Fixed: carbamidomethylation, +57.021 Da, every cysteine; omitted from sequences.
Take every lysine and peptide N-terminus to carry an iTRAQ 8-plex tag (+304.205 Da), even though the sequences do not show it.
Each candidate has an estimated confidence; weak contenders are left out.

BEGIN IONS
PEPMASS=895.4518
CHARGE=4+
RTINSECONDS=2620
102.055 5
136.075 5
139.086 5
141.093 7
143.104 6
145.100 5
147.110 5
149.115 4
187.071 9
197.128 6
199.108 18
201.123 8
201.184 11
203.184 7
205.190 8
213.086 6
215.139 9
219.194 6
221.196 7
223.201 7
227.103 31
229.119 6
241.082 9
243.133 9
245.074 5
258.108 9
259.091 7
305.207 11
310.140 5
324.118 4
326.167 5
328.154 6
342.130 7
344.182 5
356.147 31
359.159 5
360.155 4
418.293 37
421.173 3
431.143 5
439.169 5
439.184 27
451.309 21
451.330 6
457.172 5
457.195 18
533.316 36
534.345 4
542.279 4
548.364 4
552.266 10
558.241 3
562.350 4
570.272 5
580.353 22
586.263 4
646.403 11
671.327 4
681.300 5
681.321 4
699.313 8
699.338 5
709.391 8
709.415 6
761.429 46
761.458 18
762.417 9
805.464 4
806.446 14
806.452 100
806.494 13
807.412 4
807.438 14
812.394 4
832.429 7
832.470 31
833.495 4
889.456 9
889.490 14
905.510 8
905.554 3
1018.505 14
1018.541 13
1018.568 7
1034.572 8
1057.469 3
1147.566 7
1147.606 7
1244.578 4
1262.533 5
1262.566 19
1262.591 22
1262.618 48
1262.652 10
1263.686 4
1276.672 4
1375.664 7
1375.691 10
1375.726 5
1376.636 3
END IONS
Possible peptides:
1) IDLDAGEEDIQETPEETIEIEVPEEK, 0.99
Modified residues: only the fixed ones; Chemical formula: C140[13C]14H248N34[15N]2O60; Monoisotopic mass: 3577.7872 Da; Error: -2.5 ppm; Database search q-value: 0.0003; Observed mass: 3577.778 Da
Fragment annotation: y1 +K (451.309), y2 +E (580.353), y3 +E (709.415), y4 +P (806.452), y5 +V (905.510), y6 +E (1034.572), y8 +EI (1276.672), b1 +I (418.293), b2 +D (533.316), b3 +L (646.403), b4 +D (761.429), b5 +A (832.470), b6 +G (889.490), b7 +E (1018.541), b8 +E (1147.566), b9 +D (1262.618), b10 +I (1375.691), y2-H2O (562.350), b9-H2O (1244.578), int. AGE (258.108), int. EVP (326.167), int. PEETI (570.272), int. PEETIE (699.313), imm E (102.055)

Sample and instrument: The sample originates from Felis catus. Sample conditions: time: 7 days post-infection. Digestion protease: trypsin. Instrument: TripleTOF 5600.